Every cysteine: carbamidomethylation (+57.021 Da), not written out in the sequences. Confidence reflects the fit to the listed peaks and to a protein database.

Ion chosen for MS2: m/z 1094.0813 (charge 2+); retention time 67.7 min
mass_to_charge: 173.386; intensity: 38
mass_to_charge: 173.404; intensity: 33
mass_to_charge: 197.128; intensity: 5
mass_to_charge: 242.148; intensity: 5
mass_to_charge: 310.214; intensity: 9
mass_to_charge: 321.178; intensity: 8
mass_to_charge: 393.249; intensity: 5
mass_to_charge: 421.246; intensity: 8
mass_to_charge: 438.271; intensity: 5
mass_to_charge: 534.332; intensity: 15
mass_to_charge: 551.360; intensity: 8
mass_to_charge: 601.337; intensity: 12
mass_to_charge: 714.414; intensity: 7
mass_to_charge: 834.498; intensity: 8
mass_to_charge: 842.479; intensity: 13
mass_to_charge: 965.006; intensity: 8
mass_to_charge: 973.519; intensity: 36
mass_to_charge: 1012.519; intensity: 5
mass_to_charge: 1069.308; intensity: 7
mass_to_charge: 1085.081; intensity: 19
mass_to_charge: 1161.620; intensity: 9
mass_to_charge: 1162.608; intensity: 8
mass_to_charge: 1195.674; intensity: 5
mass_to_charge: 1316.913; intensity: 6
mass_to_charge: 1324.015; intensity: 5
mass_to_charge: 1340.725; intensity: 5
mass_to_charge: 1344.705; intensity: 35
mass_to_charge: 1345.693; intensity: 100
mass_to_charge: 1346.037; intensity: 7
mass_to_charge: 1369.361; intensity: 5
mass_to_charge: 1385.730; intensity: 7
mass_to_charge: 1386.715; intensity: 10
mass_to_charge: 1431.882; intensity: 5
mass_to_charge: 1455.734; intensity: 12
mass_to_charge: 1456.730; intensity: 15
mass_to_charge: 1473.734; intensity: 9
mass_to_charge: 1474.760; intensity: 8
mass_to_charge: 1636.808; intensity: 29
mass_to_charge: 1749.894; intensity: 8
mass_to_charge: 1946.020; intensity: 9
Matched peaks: int. PV = 197.13, b2 = 242.15, int. LPV = 310.21, y3 = 321.18, b4-NH3 = 421.25, b4 = 438.27, b5-NH3 = 534.33, b5 = 551.36, int. PVIYQ = 601.34, b6 = 714.41, y8 = 834.50, b7 = 842.48, y18-NH3^2 = 965.01, y18^2 = 973.52, prec-H2O^2 = 1085.08, y11 = 1161.62, y13 = 1345.69, y14-H2O = 1455.73, y14-NH3 = 1456.73, y14 = 1473.73, y15 = 1636.81, y16 = 1749.89, y18 = 1946.02
Match: QLPVIYQPSPDN[+0.9840]SISLISSK - fairly high, 85%
Modifications: deamidation on N12
Monoisotopic mass: 2186.1471 Da
Explained intensity: 65%
Bond coverage: 8 of 19
Protein match: Periplasmic oligopeptide-binding protein (oppA, A0A0D8FXN5)
Taxon: Ferrimicrobium acidiphilum
Neutral mass: 2186.148 Da

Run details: Organism(s): Ferrimicrobium acidiphilum DSM 19497. Enzyme: trypsin. Peptides were fragmented with HCD and the spectra were recorded on Orbitrap Fusion.